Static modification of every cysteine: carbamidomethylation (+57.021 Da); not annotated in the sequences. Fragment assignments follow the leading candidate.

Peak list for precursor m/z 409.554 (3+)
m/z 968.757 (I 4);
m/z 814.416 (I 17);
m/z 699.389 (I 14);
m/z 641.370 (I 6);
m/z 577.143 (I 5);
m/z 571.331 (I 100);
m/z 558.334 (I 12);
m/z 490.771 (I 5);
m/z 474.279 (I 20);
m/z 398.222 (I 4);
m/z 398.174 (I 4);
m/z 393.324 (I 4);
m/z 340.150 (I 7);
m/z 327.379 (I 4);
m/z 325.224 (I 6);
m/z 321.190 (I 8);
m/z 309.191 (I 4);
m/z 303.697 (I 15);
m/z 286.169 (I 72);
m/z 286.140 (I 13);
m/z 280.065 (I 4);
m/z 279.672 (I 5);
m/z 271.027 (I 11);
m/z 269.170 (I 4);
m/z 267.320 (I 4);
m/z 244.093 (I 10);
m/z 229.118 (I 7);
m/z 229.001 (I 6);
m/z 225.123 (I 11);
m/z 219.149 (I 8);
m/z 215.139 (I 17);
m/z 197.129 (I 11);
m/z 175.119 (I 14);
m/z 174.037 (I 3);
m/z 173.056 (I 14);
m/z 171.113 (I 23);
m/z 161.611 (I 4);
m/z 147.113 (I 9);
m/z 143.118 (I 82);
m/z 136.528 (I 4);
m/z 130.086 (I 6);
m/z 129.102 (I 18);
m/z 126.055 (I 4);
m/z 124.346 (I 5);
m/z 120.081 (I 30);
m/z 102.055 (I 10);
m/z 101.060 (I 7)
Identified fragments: nothing assigned
Candidate: unassigned

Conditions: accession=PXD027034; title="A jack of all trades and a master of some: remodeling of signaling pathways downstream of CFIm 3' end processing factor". Source organism: Homo sapiens. Sample details: material: cultured cells (cell line). The mass spectrometer used for acquisition was Q Exactive HF.